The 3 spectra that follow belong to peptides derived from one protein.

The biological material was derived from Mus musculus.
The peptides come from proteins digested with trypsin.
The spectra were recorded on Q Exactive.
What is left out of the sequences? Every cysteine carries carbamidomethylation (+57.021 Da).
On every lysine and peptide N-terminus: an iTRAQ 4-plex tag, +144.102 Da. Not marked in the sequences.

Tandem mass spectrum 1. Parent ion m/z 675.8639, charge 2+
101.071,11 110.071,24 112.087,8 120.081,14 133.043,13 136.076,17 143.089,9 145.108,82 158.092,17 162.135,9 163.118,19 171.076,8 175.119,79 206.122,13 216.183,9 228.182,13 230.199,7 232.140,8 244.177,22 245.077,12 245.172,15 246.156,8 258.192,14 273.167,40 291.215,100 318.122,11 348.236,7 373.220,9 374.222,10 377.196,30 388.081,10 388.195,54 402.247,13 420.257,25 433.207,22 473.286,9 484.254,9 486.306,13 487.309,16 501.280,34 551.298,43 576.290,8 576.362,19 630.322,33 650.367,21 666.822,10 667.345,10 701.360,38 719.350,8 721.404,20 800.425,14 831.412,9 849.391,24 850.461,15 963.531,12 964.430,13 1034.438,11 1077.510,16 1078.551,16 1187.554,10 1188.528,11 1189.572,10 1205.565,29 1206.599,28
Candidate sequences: {"QDIEAVMEK": "99%"}
Fragment ions:
101.071,11 [immonium Q] 110.071,24 [?] 112.087,8 [?] 120.081,14 [?] 133.043,13 [?] 136.076,17 [?] 143.089,9 [?] 145.108,82 [tag ion] 158.092,17 [?] 162.135,9 [?] 163.118,19 [?] 171.076,8 [?] 175.119,79 [?] 206.122,13 [?] 216.183,9 [?] 228.182,13 [?] 230.199,7 [?] 232.140,8 [?] 244.177,22 [?] 245.077,12 [?] 245.172,15 [a1] 246.156,8 [?] 258.192,14 [?] 273.167,40 [b1] 291.215,100 [y1] 318.122,11 [?] 348.236,7 [?] 373.220,9 [?] 374.222,10 [?] 377.196,30 [?] 388.081,10 [?] 388.195,54 [b2] 402.247,13 [y2-H2O] 420.257,25 [y2] 433.207,22 [?] 473.286,9 [a3] 484.254,9 [b3-NH3] 486.306,13 [?] 487.309,16 [?] 501.280,34 [b3] 551.298,43 [y3] 576.290,8 [?] 576.362,19 [?] 630.322,33 [b4] 650.367,21 [y4] 666.822,10 [?] 667.345,10 [prec-NH3^2+] 701.360,38 [b5] 719.350,8 [?] 721.404,20 [y5] 800.425,14 [b6] 831.412,9 [?] 849.391,24 [?] 850.461,15 [?] 963.531,12 [y7] 964.430,13 [?] 1034.438,11 [?] 1077.510,16 [?] 1078.551,16 [y8] 1187.554,10 [?] 1188.528,11 [?] 1189.572,10 [?] 1205.565,29 [?] 1206.599,28 [?]

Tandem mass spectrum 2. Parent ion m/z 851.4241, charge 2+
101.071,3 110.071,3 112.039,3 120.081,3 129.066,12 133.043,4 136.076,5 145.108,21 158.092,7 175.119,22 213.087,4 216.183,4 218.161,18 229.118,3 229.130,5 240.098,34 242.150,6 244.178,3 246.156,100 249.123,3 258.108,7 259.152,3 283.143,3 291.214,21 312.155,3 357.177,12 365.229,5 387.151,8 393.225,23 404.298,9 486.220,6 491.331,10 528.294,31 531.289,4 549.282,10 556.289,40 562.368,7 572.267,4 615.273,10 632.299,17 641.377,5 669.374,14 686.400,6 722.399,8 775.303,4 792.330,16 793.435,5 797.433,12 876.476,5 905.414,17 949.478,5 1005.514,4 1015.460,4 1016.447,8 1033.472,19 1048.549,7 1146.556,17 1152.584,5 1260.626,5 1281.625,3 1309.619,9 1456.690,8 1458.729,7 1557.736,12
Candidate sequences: {"TFYLQLCPSSDAR": "99%"}
Fragment ions:
101.071,3 [immonium Q] 110.071,3 [?] 112.039,3 [?] 120.081,3 [immonium F] 129.066,12 [?] 133.043,4 [immonium C(cam)] 136.076,5 [immonium Y] 145.108,21 [tag ion] 158.092,7 [y1-NH3] 175.119,22 [y1] 213.087,4 [?] 216.183,4 [?] 218.161,18 [a1] 229.118,3 [?] 229.130,5 [y2-NH3] 240.098,34 [?] 242.150,6 [int. LQ] 244.178,3 [?] 246.156,100 [b1] 249.123,3 [?] 258.108,7 [?] 259.152,3 [?] 283.143,3 [?] 291.214,21 [?] 312.155,3 [?] 357.177,12 [?] 365.229,5 [a2] 387.151,8 [int. PSSD] 393.225,23 [b2] 404.298,9 [?] 486.220,6 [?] 491.331,10 [?] 528.294,31 [a3] 531.289,4 [?] 549.282,10 [?] 556.289,40 [b3] 562.368,7 [?] 572.267,4 [?] 615.273,10 [y6-NH3] 632.299,17 [y6] 641.377,5 [a4] 669.374,14 [b4] 686.400,6 [?] 722.399,8 [?] 775.303,4 [y7-NH3] 792.330,16 [y7] 793.435,5 [?] 797.433,12 [b5] 876.476,5 [?] 905.414,17 [y8] 949.478,5 [?] 1005.514,4 [?] 1015.460,4 [y9-H2O] 1016.447,8 [y9-NH3] 1033.472,19 [y9] 1048.549,7 [?] 1146.556,17 [y10] 1152.584,5 [?] 1260.626,5 [?] 1281.625,3 [?] 1309.619,9 [y11] 1456.690,8 [b11] 1458.729,7 [?] 1557.736,12 [?]

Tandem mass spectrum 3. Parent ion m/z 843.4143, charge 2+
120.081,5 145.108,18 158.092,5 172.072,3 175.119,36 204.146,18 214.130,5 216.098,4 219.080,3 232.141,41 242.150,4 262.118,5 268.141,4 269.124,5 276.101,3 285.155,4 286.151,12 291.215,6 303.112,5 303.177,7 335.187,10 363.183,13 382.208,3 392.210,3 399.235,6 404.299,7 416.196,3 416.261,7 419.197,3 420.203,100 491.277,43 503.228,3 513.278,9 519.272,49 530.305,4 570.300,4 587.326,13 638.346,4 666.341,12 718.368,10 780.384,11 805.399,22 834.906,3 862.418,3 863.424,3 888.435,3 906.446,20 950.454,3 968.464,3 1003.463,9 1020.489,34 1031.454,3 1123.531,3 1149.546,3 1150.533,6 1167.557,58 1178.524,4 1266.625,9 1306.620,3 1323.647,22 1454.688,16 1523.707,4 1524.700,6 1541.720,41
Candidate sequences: {"SMGVFNTSMGNLQR": "99%"}
Fragment ions:
120.081,5 [immonium F] 145.108,18 [tag ion] 158.092,5 [y1-NH3] 172.072,3 [int. GN] 175.119,36 [y1] 204.146,18 [a1] 214.130,5 [?] 216.098,4 [int. NT] 219.080,3 [int. SM] 232.141,41 [b1] 242.150,4 [int. LQ] 262.118,5 [int. FN] 268.141,4 [?] 269.124,5 [?] 276.101,3 [int. SMG] 285.155,4 [int. GNL] 286.151,12 [y2-NH3] 291.215,6 [?] 303.112,5 [int. MGN] 303.177,7 [y2] 335.187,10 [a2] 363.183,13 [b2] 382.208,3 [?] 392.210,3 [a3] 399.235,6 [y3-NH3] 404.299,7 [?] 416.196,3 [int. MGNL] 416.261,7 [y3] 419.197,3 [?] 420.203,100 [b3] 491.277,43 [a4] 503.228,3 [?] 513.278,9 [y4-NH3] 519.272,49 [b4] 530.305,4 [y4] 570.300,4 [y5-NH3] 587.326,13 [y5] 638.346,4 [a5] 666.341,12 [b5] 718.368,10 [y6] 780.384,11 [b6] 805.399,22 [y7] 834.906,3 [prec-NH3^2+] 862.418,3 [?] 863.424,3 [b7-H2O] 888.435,3 [y8-H2O] 906.446,20 [y8] 950.454,3 [b8-H2O] 968.464,3 [b8] 1003.463,9 [y9-NH3] 1020.489,34 [y9] 1031.454,3 [?] 1123.531,3 [?] 1149.546,3 [y10-H2O] 1150.533,6 [y10-NH3] 1167.557,58 [y10] 1178.524,4 [?] 1266.625,9 [y11] 1306.620,3 [y12-NH3] 1323.647,22 [y12] 1454.688,16 [y13] 1523.707,4 [?] 1524.700,6 [?] 1541.720,41 [?]

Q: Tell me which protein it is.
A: Golgi-associated RAB2B interactor protein 3 (Garin3, Q5STT6).

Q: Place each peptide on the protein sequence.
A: SMGVFNTSMGNLQR (24-37), TFYLQLCPSSDAR (156-168), QDIEAVMEK (632-640).

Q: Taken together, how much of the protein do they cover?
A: 36 of 665 amino acid residues (5%).